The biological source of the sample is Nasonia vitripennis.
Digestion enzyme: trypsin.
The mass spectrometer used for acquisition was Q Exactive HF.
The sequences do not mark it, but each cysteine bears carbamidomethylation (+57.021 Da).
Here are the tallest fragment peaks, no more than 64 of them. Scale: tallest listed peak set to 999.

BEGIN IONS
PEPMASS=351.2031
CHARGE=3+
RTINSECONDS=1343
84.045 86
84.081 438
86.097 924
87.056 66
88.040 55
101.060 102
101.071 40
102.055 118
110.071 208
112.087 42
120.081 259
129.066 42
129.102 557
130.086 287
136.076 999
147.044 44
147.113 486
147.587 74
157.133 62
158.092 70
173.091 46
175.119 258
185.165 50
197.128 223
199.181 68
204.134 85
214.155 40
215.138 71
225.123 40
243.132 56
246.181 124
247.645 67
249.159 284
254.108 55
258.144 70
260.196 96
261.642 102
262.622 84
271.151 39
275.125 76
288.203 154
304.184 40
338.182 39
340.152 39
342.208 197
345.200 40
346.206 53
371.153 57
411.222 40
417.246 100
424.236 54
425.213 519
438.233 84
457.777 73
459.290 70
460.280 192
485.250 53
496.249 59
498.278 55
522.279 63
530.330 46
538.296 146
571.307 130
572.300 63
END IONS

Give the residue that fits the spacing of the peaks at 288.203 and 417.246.
The observed gap, 129.043, agrees with the residue mass of glutamate (E), 129.043.

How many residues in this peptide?
Length: 8 residues.

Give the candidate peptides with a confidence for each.
HRVEIELR
Chance of being right: 90%
Not ruled out: nothing close

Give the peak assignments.
ion	m/z
y1+	175.119
y2+	288.203
y3+	417.246
y4+	530.330
y7++	457.777
b2++	147.587
b4+	522.279
b4++	261.642
y1-NH3+	158.092
precursor-H2O+++	345.200
imm. E-H2O	84.045
imm. L/I	86.097
imm. E	102.055
imm. H	110.071
imm. R-NH3	112.087